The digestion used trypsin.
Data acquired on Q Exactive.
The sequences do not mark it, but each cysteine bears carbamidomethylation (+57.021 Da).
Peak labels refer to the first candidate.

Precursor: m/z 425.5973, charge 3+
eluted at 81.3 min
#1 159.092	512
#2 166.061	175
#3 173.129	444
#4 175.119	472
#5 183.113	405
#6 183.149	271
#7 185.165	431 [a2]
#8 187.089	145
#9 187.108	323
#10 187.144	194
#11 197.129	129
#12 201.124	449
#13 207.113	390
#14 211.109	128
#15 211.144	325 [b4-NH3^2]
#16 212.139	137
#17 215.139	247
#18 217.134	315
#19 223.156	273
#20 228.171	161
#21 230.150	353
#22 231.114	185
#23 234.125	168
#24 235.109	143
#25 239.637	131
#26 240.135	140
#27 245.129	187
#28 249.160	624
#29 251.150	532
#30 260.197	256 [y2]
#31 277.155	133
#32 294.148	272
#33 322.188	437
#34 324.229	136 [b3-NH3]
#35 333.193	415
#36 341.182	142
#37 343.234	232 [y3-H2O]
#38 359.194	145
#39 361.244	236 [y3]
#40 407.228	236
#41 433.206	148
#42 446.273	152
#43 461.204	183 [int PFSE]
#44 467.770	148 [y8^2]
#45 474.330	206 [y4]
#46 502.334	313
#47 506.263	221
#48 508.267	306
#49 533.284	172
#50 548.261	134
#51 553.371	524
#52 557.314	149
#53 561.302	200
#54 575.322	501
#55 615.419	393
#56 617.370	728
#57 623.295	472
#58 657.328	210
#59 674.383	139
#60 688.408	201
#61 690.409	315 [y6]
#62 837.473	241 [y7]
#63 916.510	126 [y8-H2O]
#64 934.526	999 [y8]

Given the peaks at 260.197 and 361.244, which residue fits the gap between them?
The match is threonine (T): gap 101.047, residue mass 101.048.

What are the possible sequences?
{"IVKPFSELTIK": "99%"}